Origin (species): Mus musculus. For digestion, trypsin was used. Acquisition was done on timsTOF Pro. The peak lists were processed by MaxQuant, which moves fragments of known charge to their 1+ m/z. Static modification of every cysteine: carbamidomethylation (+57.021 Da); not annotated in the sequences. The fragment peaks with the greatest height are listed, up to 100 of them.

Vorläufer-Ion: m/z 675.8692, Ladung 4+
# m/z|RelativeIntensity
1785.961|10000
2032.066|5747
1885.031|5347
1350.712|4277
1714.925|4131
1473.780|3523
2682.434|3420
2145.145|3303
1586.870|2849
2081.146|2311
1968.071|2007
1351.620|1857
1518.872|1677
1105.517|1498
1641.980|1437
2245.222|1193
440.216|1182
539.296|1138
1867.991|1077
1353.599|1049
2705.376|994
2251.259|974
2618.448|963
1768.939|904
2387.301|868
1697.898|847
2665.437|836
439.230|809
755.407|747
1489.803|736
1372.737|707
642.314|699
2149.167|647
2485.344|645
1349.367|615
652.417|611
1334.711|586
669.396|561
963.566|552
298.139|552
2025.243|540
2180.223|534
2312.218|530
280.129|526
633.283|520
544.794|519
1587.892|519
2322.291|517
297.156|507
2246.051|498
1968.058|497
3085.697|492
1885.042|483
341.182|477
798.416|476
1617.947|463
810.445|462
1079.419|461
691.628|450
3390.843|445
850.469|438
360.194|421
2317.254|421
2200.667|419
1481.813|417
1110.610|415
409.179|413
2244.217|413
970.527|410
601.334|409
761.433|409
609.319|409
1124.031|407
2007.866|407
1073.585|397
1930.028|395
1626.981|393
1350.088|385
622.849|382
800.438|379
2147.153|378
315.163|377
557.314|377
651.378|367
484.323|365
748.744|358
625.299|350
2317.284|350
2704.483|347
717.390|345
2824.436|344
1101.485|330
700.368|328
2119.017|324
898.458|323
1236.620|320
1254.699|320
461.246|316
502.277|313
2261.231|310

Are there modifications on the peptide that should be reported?
Yes, the peptide bears oxidation on M8.

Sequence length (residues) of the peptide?
Length: 24 residues.

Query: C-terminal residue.
Arginine [R].

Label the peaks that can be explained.
642.31	y(5)
755.41	y(6) +I
544.79	y(9)^2 +PVH
622.85	y(10)^2 +R
1372.74	y(11) +Q
1473.78	y(12) +T
1586.87	y(13) +L
1714.93	y(14) +Q
1785.96	y(15) +A
1885.03	y(16) +V
2032.07	y(17) +M[+15.9949]
2145.15	y(18) +L
2244.22	y(19) +V
748.74	y(19)^3
2485.34	y(22) +VAA
315.16	b(3) +QSV
669.40	b(7)
1697.90	y(14)-NH3
1768.94	y(15)-NH3
1867.99	y(16)-NH3
1968.07	y(17)-CH4SO
2081.15	y(18)-CH4SO
2180.22	y(19)-CH4SO
2251.26	y(20)-CH4SO
2322.29	y(21)-CH4SO
297.16	b(3)-H2O
298.14	b(3)-NH3
439.23	b(5)-H2O
440.22	b(5)-NH3
651.38	b(7)-H2O
798.42	b(8)-H2O
898.46	b(9)-NH3
360.19	int. VLM[+15.9949]

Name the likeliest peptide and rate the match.
QSVAAVLM[+15.9949]VAQLTQRPVHICHVAR
Reliability: 99%
Other contenders: -

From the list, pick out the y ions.
y5, y6, y9, y10, y11, y12, y13, y14, y15, y16, y17, y18, y19 and y22.